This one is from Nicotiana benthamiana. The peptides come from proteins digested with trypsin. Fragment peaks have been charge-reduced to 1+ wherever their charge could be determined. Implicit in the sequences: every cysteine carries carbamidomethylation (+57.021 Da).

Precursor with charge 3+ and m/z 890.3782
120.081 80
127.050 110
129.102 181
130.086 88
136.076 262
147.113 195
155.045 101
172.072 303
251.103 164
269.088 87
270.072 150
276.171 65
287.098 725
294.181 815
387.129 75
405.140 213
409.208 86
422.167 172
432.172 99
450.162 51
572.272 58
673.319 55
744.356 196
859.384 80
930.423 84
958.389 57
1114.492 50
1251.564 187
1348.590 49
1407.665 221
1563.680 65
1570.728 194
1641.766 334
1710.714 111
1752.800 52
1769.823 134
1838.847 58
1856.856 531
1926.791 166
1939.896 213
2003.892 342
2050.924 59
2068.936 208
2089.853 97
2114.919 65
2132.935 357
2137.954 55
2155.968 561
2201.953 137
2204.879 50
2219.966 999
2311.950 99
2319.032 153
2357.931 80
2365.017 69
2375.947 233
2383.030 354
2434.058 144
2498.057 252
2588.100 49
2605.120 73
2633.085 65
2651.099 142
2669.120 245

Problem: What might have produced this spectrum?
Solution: GNDYSEM[Oxidation]SQAYRPSHADATYDFK
Confidence: 99%

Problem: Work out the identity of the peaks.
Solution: 120.08: imm. F | 129.10: y1-H2O | 130.09: y1-NH3 | 136.08: imm. Y | 147.11: y1 | 155.05: b2-NH3 | 172.07: b2 | 251.10: internal YS | 269.09: b3-H2O | 270.07: b3-NH3 | 276.17: y2-H2O | 287.10: b3 | 294.18: y2 | 409.21: y3 | 422.17: a4 | 450.16: b4 | 572.27: y4 | 673.32: y5 | 744.36: y6 | 859.38: y7 | 930.42: y8 | 1251.56: y11 | 1407.67: y12 | 1570.73: y13 | 1641.77: y14 | 1752.80: y15-NH3 | 1769.82: y15 | 1838.85: y16-H2O | 1856.86: y16 | 1939.90: y17-CH4SO | 2003.89: y17 | 2068.94: y18-CH4SO | 2114.92: y18-H2O | 2132.94: y18 | 2155.97: y19-CH4SO | 2201.95: y19-H2O | 2219.97: y19 | 2311.95: b21-CH4SO | 2319.03: y20-CH4SO | 2357.93: b21-H2O | 2365.02: y20-H2O | 2375.95: b21 | 2383.03: y20 | 2434.06: y21-CH4SO | 2498.06: y21 | 2669.12: parent